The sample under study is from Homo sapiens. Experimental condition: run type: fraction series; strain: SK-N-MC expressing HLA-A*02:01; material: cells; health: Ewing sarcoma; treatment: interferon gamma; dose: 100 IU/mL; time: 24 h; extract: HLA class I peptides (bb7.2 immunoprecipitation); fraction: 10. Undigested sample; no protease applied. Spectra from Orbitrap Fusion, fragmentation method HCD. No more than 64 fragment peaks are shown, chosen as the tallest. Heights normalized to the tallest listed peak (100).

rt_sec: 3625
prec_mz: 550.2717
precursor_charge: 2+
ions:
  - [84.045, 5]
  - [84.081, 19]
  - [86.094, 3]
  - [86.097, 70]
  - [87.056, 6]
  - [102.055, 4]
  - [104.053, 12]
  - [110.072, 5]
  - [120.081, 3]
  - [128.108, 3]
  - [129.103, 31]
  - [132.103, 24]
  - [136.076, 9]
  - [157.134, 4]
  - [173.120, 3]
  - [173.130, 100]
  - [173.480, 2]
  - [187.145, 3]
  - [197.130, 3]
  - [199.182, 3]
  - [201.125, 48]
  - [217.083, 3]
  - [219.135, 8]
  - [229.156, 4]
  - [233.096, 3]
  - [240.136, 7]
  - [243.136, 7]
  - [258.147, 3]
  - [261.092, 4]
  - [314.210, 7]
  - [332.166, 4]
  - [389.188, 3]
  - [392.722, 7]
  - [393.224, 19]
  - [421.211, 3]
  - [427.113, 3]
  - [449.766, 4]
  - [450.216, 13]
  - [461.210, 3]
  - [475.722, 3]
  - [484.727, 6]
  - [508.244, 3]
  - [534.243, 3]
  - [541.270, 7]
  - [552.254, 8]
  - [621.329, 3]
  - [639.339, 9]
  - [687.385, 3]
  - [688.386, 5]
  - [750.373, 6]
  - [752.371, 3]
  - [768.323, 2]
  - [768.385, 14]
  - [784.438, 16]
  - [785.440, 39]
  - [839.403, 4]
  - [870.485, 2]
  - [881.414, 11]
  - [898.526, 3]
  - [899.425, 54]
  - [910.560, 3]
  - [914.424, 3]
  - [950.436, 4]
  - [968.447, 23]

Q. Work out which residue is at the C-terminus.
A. Leucine or isoleucine [L/I].

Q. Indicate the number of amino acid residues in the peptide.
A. The peptide has 9 residues.

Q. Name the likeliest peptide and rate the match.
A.
1. SLMEKYSEL, very high

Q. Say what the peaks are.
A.
imm. E-H2O: 84.045
imm. K-NH3: 84.081
imm. L/I: 86.097
imm. E: 102.055
imm. M: 104.053
y1: 132.103
imm. Y: 136.076
a2: 173.130
b2: 201.125
internal SE: 217.083
internal ME-CO: 233.096
internal EK-H2O: 240.136
y2-H2O: 243.136
internal EK: 258.147
internal ME: 261.092
b3: 332.166
internal MEK: 389.188
internal EKY: 421.211
y7^2: 450.216
b4: 461.210
b8-H2O^2: 475.722
b8^2: 484.727
internal EKYS: 508.244
precursor-H2O^2: 541.270
internal MEKY: 552.254
y5-H2O: 621.329
y5: 639.339
y6-H2O: 750.373
b6: 752.371
y6: 768.385
b7: 839.403
y7-H2O: 881.414
y7: 899.425
b8-H2O: 950.436
b8: 968.447

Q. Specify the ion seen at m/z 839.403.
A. That peak, m/z 839.403, is b7: the first 7 residues (SLMEKYS), charge 1+.

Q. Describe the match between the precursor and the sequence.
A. theoretical_mz=550.2706; error=+1.9 ppm.